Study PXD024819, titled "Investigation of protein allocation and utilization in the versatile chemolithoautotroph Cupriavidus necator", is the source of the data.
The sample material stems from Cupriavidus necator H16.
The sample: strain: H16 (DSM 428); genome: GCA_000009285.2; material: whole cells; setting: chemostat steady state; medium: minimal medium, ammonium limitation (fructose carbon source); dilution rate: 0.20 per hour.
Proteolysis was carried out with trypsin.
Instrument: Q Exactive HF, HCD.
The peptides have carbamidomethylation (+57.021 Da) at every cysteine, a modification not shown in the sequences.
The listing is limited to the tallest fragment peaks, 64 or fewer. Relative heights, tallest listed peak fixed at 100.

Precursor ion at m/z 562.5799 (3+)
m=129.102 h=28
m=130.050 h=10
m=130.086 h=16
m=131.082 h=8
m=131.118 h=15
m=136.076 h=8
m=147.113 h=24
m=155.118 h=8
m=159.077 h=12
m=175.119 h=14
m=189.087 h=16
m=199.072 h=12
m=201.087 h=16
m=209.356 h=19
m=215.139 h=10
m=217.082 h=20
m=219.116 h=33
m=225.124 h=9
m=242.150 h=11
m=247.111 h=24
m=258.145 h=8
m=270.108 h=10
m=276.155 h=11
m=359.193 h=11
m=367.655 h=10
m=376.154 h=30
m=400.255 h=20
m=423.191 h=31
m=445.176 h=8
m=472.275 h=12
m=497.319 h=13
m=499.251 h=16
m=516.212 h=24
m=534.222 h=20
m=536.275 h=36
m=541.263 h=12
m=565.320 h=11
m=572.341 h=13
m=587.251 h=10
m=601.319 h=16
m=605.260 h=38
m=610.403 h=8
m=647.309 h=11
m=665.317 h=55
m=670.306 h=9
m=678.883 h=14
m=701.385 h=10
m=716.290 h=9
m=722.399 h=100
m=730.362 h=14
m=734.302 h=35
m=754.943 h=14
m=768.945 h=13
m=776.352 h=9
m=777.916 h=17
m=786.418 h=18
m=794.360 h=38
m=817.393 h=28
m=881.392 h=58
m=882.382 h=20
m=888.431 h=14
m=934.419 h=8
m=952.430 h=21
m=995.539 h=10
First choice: M[Oxidation]VESAAEASEELM[Oxidation]EK
Confidence: secure, 99%
Mods: oxidation on M1 and oxidation on M13
Elemental formula: C67H112N16O30S2
Mass error: +0.4 ppm
Bond coverage: 12 of 14
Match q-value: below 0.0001
Protein: Elongation factor G (fusA, Q0K611)
Residues: 222-236
Precursor neutral mass: 1684.718 Da
Matched peaks:
ion	m/z
y1-H2O	129.102
y1-NH3	130.086
internal-SA-CO	131.082
y1	147.113
internal-SA	159.077
internal-ES-CO	189.087
internal-ES-H2O	199.072
internal-AE	201.087
internal-ES	217.082
a2	219.116
b2	247.111
y2-H2O	258.145
y2	276.155
y3-CH4SO	359.193
b3	376.154
y3	423.191
b4-H2O	445.176
y4-CH4SO	472.275
b5-H2O	516.212
b5	534.222
y4	536.275
b6-CH4SO	541.263
b6-H2O	587.251
y5-CH4SO	601.319
b6	605.260
y5-H2O	647.309
y5	665.317
b7-CH4SO	670.306
b7-H2O	716.290
y6-CH4SO	730.362
b7	734.302
y6-H2O	776.352
y6	794.360
y7-CH4SO	817.393
y7	881.392
y8-CH4SO	888.431
y8-H2O	934.419
y8	952.430